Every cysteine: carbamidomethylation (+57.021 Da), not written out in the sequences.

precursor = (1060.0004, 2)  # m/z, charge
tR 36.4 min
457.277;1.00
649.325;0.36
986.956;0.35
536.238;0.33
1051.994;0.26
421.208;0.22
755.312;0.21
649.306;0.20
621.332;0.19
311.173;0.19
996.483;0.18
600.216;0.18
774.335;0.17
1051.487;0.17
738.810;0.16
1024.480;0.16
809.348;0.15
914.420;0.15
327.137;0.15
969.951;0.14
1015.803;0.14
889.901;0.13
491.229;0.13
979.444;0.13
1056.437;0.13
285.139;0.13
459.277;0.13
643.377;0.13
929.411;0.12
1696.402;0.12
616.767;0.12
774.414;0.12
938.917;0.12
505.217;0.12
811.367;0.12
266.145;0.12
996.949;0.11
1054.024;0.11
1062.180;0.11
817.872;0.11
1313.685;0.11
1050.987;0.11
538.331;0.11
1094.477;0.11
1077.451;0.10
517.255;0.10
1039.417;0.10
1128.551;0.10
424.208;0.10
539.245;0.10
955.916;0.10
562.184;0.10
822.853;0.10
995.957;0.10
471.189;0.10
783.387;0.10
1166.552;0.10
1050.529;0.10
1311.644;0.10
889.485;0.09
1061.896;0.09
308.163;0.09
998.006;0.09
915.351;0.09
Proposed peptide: KYEDICPSTHNMSVPNVK, confident
Elemental formula: C90H143N25O30S2
Calculated mass: 2117.9874 Da
Error: -0.5 ppm
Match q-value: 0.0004
Order not shown by the fragments: P7-T9, H10-N11, S13-V14, P15-V17
Matched peaks:
  457.277 y4
  649.325 b5
  986.956 b17++
  536.238 b4
  1051.994 precursor-NH3++ iso1
  421.208 b3
  311.173 int VPN
  1051.487 precursor-NH3++
  738.810 b12++
  809.348 b6
  914.420 y16++
  643.377 y6
  774.414 y7
  1050.987 precursor-H2O++
  1094.477 b9
  1077.451 b9-NH3
  822.853 b14-H2O++
  995.957 y17++
  783.387 y14-H2O++

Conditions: Sample origin: Adineta vaga. Recorded for this sample: material: whole animal soluble protein extract. Digestion enzyme: trypsin. The instrument used was timsTOF Pro.